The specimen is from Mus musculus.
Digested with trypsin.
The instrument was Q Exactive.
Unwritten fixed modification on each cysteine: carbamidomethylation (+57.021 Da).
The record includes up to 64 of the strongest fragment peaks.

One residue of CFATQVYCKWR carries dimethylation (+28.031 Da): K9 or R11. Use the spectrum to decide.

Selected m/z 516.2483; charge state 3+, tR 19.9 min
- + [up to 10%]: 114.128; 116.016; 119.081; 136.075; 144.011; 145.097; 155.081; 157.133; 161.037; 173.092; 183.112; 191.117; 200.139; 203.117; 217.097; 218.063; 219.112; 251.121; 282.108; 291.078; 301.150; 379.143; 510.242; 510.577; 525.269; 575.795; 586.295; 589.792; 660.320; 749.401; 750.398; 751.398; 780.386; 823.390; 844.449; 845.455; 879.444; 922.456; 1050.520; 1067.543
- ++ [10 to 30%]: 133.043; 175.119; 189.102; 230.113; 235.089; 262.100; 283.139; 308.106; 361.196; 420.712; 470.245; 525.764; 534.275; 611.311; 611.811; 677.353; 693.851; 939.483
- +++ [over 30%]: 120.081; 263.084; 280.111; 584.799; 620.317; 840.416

With the modification at K9, the peptide reads CFATQVYCK[Dimethyl]WR. On the basis of y1 at 175.119 and y2 at 361.196, the site that fits is K9, not R11.

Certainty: 90%
Peak annotations: imm(F) 120.081, a1 133.043, imm(Y) 136.075, AT-28 internal 145.097, AT-18 internal 155.081, AT internal 173.092, y1 175.119, FA-28 internal 191.117, FA internal 219.112, TQ internal 230.113, a2 280.111, ATQ-18 internal 283.139, ATQ internal 301.150, b2 308.106, y2 361.196, b3 379.143, y5(2+) 420.712, y6(2+) 470.245, p-18(3+) 510.242, p-18(3+)+i 510.577, y7-17(2+) 525.764, y7(2+) 534.275, y8-18(2+) 575.795, y8(2+) 584.799, y9-18(2+) 611.311, y9-18(2+)+i 611.811, y9(2+) 620.317, y4-17 660.320, y4 677.353, y10(2+) 693.851, y5-17 823.390, y5 840.416, y6-17 922.456, y6 939.483, y7-17 1050.520, y7 1067.543